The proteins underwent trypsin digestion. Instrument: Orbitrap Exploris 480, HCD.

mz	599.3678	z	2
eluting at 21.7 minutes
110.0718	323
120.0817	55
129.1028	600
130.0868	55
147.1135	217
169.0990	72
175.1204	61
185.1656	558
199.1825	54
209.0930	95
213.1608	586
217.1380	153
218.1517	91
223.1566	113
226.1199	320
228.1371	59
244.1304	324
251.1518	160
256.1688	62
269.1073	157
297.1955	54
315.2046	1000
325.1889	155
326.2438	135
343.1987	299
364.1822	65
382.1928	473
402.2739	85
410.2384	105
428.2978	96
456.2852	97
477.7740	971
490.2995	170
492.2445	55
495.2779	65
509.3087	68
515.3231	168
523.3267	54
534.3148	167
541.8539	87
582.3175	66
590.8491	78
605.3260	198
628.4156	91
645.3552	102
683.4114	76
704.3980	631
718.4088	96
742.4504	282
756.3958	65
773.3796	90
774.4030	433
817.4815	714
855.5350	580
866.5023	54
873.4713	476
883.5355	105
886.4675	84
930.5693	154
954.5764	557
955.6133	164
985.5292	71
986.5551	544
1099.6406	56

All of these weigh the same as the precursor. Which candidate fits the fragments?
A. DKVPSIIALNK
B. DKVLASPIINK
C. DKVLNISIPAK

Answer: C
Matched b and y fragment ions: 5 for A, 7 for B and 12 for C.

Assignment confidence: 99%
Peak identities: {"y1-H2O": 129.1028, "y1-NH3": 130.0868, "y1": 147.1135, "y2": 218.1517, "b2-H2O": 226.1199, "b2": 244.1304, "y3-H2O": 297.1955, "y3": 315.2046, "b3-H2O": 325.1889, "b3": 343.1987, "b4": 456.2852, "y5": 515.3231, "y10(2+)": 541.8539, "p-NH3(2+)": 590.8491, "b6": 683.4114, "y7": 742.4504, "y8": 855.5350, "b8-NH3": 866.5023, "b8": 883.5355}
Probable second peptide in the scan: MIHLVDTTLR [z=2] - y1 175.1204, b3 382.1928, y4 490.2995, b4 495.2779, y5 605.3260, y6 704.3980, y7 817.4815